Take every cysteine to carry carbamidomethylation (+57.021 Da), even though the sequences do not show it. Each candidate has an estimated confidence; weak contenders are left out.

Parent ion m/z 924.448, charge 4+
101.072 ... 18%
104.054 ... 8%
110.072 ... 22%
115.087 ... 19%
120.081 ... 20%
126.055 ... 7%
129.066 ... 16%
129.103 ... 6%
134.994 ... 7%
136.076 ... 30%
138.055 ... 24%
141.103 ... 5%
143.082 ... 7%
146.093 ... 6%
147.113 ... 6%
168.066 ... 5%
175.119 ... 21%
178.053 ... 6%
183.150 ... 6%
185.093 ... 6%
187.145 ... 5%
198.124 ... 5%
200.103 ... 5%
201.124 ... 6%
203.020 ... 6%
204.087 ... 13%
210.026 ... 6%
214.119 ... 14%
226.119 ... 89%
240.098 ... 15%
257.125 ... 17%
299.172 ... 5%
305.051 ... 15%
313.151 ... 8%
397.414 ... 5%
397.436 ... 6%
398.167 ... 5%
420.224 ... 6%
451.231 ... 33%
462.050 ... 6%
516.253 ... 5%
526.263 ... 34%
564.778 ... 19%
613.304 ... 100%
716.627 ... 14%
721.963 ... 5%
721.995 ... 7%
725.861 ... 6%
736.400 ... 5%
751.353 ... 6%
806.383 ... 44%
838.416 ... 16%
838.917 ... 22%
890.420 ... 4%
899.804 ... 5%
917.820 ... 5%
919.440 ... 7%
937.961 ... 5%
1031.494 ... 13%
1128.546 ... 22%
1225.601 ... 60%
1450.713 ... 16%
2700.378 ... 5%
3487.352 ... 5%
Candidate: AAAPSQPLSSIDGYGSSMVAQPQPQPPPQPSLSSCR with an M+1 precursor
ID confidence: 90%
Other candidates: none in contention
PTMs: only the fixed ones
Elemental formula: C157H249N45O54S2
Source protein: E3 ubiquitin-protein ligase Arkadia (RNF111, Q6ZNA4)
Neutral mass: 3693.763 Da (M+1 peak)
Marked peaks: 101.072 is immonium Q, 104.054 is immonium M, 115.087 is a2, 136.076 is immonium Y, 143.082 is b2, 175.119 is y1, 185.093 is int(PS), 198.124 is int(QP-CO), 200.103 is int(AQ), 201.124 is int(LS), 214.119 is b3, 226.119 is int(QP), 299.172 is int(VAQ), 313.151 is int(PSQ), 420.224 is int(PQPP), 451.231 is int(QPQP), 516.253 is y9 2+, 526.263 is b6, 564.778 is y10 2+, 613.304 is y11 2+, 725.861 is y13 2+, 736.400 is b8, 806.383 is y7, 838.416 is y15 2+, 838.917 is y15 2+ iso1, 937.961 is y17 2+, 1031.494 is y9, 1128.546 is y10, 1225.601 is y11, 1450.713 is y13

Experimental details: The sample was prepared from Homo sapiens. Experimental condition: strain: U2OS; material: cells; method: Q Exactive HF. Fragmentation by HCD.